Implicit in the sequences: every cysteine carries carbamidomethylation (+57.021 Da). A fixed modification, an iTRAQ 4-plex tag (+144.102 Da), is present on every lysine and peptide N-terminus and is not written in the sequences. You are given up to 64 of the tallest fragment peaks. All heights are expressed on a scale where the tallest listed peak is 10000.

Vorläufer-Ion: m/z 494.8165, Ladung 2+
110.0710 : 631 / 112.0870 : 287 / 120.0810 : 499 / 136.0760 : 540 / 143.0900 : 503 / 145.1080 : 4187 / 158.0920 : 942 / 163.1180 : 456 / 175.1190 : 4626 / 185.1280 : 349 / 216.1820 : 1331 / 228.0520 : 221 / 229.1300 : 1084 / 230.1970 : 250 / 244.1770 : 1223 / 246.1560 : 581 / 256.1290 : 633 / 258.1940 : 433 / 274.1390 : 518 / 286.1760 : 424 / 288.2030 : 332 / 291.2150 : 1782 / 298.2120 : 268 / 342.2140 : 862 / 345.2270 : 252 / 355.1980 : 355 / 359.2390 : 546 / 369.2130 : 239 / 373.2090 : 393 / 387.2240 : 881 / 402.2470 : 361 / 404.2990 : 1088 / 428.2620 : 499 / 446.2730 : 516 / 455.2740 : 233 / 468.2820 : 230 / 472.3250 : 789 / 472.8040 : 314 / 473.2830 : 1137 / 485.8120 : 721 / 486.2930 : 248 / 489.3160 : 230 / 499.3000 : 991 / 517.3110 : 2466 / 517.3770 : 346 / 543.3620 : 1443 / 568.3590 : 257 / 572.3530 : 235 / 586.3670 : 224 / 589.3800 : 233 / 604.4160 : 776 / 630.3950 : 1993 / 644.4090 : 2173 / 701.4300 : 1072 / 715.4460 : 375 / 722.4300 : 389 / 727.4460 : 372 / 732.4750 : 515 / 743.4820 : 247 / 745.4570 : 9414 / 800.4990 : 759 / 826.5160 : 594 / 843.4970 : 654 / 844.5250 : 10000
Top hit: VTTALLAR
Estimated confidence: 99%
Formula: C41[13C]3H81N12[15N]O12
Theoretical neutral mass: 987.6199 Da
Precursor mass error: -1.4 ppm
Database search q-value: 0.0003
Labelled peaks:
m/z 112.0870: imm. R-NH3
m/z 145.1080: cleaved tag
m/z 158.0920: y1-NH3
m/z 175.1190: y1
m/z 185.1280: int. AL
m/z 216.1820: a1
m/z 229.1300: y2-NH3
m/z 244.1770: b1
m/z 246.1560: y2
m/z 256.1290: int. TTA-H2O
m/z 274.1390: int. TTA
m/z 286.1760: int. TAL
m/z 298.2120: int. ALL
m/z 342.2140: y3-NH3
m/z 345.2270: b2
m/z 359.2390: y3
m/z 387.2240: int. TTAL
m/z 428.2620: b3-H2O
m/z 446.2730: b3
m/z 472.3250: y4
m/z 485.8120: parent-H2O^2
m/z 489.3160: a4
m/z 499.3000: b4-H2O
m/z 517.3110: b4
m/z 543.3620: y5
m/z 630.3950: b5
m/z 644.4090: y6
m/z 727.4460: y7-H2O
m/z 743.4820: b6
m/z 745.4570: y7

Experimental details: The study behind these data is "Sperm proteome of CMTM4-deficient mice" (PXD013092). Source species: Mus musculus. Experimental condition: material: sperm; itraq mix: Cmtm4 knockout and wild type. Proteolysis: trypsin. MS/MS acquired on Q Exactive.